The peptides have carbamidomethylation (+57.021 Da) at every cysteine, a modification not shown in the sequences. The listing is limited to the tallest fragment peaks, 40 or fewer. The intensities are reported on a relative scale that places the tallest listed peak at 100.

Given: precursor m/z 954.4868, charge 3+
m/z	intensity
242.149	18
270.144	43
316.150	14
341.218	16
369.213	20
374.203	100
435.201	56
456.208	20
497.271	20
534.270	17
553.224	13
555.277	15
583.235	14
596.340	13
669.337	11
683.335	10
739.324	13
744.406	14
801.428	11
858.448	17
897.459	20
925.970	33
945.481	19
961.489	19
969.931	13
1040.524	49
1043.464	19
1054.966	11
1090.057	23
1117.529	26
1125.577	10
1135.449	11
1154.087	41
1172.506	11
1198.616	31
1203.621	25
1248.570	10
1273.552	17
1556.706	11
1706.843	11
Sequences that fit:
1. GEP[+15.9949]GVVGAVGTAGPSGPSGLP[+15.9949]GERGAAGIP[+15.9949]GGK - 35%
Labelled peaks: int. AGI (242.149), int. P[+15.9949]GV (270.144), int. P[+15.9949]GVV (369.213), y4 (374.203), b5 (456.208), int. P[+15.9949]GVVGA (497.271), b6 (555.277), b8 (683.335), y20^2+ (897.459), y21^2+ (925.970), y22^2+ (961.489), y24^2+ (1040.524), y25^2+ (1090.057), y26^2+ (1125.577), y27^2+ (1154.087), y13 (1198.616), y28^2+ (1203.621)

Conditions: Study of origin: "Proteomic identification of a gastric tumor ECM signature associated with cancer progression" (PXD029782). The specimen is from Homo sapiens. Recorded for this sample: material: normal distant gastric mucosa ECM (decellularized); clinical group: gastric adenocarcinoma patient. The protease used was trypsin. The instrument in this experiment was Q Exactive; ions were fragmented by HCD.